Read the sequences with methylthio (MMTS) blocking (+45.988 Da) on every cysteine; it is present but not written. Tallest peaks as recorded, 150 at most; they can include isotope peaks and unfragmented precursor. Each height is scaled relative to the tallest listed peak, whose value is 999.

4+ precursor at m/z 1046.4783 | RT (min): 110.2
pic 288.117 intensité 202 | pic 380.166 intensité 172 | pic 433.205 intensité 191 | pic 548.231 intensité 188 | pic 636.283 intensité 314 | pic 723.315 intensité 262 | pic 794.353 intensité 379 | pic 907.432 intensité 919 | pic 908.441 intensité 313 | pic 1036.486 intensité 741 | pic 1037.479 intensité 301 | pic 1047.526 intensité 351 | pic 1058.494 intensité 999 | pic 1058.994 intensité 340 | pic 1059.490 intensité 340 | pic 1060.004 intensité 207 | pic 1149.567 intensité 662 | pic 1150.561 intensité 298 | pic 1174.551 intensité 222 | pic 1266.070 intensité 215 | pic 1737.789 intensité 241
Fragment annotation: y3 at 433.21, y4 at 548.23, y14 at 1737.79, y18^2+ at 1058.49, y22^2+ at 1266.07, b3 at 380.17, b5 at 636.28, b6 at 723.32, b7 at 794.35, b8 at 907.43, b9 at 1036.49, b10 at 1149.57, internal SEA at 288.12, b8 isotope at 908.44, y18^2+ isotope at 1058.99, y18^2+ 2nd isotope at 1059.49, b10 isotope at 1150.56
Proposed peptide: NHQQQSAIELSEASENAETPAPLTLENM[Oxidation]DKLNDDEER (0.90)
Chemical formula: C170H272N50O71S
Precursor error: -2.2 ppm
Intensity explained: 86%
Source protein: ADP-ribosylation factor guanine nucleotide-exchange factor SEC7 (SEC7, P11075)
Location: 442-478

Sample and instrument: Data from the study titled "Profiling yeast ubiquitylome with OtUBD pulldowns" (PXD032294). Organism: Saccharomyces cerevisiae. The sample: material: whole cell lysate, affinity pulldown eluate; medium: YPD; time: mid-exponential phase. Proteolysis: trypsin. Data were collected on Q Exactive.